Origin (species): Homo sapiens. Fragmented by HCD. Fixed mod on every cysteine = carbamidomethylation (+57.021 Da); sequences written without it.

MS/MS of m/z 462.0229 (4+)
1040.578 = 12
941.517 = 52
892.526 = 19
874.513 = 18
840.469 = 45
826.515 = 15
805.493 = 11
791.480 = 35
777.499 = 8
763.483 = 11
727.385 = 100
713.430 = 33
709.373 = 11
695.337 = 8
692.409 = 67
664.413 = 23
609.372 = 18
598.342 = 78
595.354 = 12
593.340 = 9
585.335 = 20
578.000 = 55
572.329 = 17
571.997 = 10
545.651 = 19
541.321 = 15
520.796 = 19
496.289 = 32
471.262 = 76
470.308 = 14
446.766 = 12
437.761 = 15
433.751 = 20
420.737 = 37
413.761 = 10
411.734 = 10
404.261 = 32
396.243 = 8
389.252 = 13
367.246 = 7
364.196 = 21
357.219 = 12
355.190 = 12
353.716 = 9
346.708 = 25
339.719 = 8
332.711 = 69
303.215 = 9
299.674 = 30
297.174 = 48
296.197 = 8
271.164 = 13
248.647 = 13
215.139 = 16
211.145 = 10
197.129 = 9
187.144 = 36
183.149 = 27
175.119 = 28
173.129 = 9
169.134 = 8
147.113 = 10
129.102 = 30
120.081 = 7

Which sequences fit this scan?
LPLREPVVTLEGHTKR, confident

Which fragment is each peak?
169.134 = int PV-CO | 175.119 = y1 | 183.149 = a2 | 187.144 = int TL-CO | 197.129 = int PV | 211.145 = b2 | 215.139 = int TL | 271.164 = y4^2+ | 296.197 = int PVV | 299.674 = y5^2+ | 303.215 = y2 | 353.716 = b6^2+ | 355.190 = y6-H2O^2+ | 364.196 = y6^2+ | 367.246 = int PLR | 404.261 = y3 | 411.734 = y7-H2O^2+ | 420.737 = y7^2+ | 433.751 = y15^4+ | 471.262 = y8^2+ | 496.289 = int PLRE | 520.796 = y9^2+ | 541.321 = y4 | 545.651 = y14^3+ | 578.000 = y15^3+ | 593.340 = int PLREP | 598.342 = y5 | 609.372 = b5 | 692.409 = int PLREPV | 709.373 = y6-H2O | 727.385 = y6 | 777.499 = a7 | 805.493 = b7 | 840.469 = y7 | 941.517 = y8 | 1040.578 = y9